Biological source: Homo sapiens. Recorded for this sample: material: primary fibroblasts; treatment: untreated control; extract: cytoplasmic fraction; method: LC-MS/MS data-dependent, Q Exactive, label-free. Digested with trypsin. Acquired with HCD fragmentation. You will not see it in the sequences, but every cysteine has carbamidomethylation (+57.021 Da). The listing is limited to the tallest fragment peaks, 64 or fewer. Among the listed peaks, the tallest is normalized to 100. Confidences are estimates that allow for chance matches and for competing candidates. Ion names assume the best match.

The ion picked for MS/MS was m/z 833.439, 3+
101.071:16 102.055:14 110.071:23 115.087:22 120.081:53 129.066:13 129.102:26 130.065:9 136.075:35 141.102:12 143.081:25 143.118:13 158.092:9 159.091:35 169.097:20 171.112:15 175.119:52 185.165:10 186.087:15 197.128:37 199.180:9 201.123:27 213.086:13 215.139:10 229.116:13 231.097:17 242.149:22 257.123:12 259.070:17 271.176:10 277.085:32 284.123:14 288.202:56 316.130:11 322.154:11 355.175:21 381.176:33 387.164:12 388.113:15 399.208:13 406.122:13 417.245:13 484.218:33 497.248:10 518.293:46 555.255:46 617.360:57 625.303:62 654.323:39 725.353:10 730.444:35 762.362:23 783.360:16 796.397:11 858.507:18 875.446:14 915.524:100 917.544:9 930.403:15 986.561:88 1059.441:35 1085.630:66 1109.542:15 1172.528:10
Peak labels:
y(1) +R	175.119
y(2) +I	288.202
y(3) +E	417.245
y(4) +T	518.293
y(5) +V	617.360
y(6) +L	730.444
y(7) +Q	858.507
y(8) +G	915.524
y(9) +A	986.561
y(10) +V	1085.630
b(2) +AA	143.081
b(3) +V	242.149
b(7)	725.353
b(8) +A	796.397
y(1)-NH3	158.092
y(2)-NH3	271.176
a(2)	115.087
AG internal	129.066
PA-CO internal	141.102
AV-CO internal	143.118
PA internal	169.097
AV internal	171.112
GQ internal	186.087
VP internal	197.128
VT internal	201.123
TE-H2O internal	213.086
VE internal	229.116
TE internal	231.097
AGQ internal	257.123
EM[Oxidation] internal	277.085
WE internal	316.130
PAW internal	355.175
AWE internal	387.164
PAWE internal	484.218
PAWEA internal	555.255
PAWEAV internal	654.323
imm. Q	101.071
imm. E	102.055
imm. W	159.091
Putative IDs:
1) AAVPAWEAVEM[Oxidation]EIVAGQLVTEIR: 99%
Modifications: oxidation on M11
Chemical formula: C111H180N28O35S
Calculated monoisotopic mass: 2497.2887 Da
Matched intensity: 69%
Cleavages seen: 14 of 22
Observed mass: 2497.295 Da